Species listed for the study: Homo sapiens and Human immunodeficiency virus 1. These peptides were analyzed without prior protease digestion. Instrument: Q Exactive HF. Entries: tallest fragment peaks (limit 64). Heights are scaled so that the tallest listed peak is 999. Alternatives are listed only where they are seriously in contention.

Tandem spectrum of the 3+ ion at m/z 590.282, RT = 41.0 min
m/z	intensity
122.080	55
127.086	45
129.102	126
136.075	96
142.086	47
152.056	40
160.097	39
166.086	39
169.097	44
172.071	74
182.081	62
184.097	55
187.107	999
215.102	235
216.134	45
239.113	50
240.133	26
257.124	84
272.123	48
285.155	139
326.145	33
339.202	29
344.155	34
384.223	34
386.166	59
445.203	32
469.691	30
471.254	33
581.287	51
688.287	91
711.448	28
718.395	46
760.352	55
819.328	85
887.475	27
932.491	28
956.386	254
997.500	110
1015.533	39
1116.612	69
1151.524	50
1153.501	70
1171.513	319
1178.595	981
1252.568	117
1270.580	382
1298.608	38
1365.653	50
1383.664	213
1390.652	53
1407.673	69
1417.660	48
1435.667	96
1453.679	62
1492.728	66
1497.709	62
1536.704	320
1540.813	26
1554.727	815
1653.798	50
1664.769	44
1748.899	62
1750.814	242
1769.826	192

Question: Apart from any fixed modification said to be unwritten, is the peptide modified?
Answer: Negative.

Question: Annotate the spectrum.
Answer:
y2	257.124
y3	344.155
y4	445.203
y6	688.287
y7	819.328
y8	956.386
y10	1171.513
y11	1270.580
y12	1383.664
y13	1497.709
y14	1554.727
y15	1653.798
b2	215.102
b3	272.123
b4	386.166
y2-H2O	239.113
y3-H2O	326.145
y8-H2O 2+	469.691
y10-H2O	1153.501
y11-H2O	1252.568
y12-H2O	1365.653
b6-NH3	581.287
b9-H2O	932.491
b13-H2O	1407.673
a2	187.107
internal-GN	172.071
internal-SK	216.134
internal-GNL	285.155
internal-VGNL	384.223

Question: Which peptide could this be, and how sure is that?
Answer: DVGNLVSKHMNETSHT
Confidence in the match: confident, 99%
Close rivals: none close

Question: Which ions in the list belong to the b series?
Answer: b2, b3 and b4.

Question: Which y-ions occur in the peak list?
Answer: y2, y3, y4, y6, y7, y8, y10, y11, y12, y13, y14 and y15.

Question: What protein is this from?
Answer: BDNF/NT-3 growth factors receptor (NTRK2, Q16620, Homo sapiens), residues 231 to 246.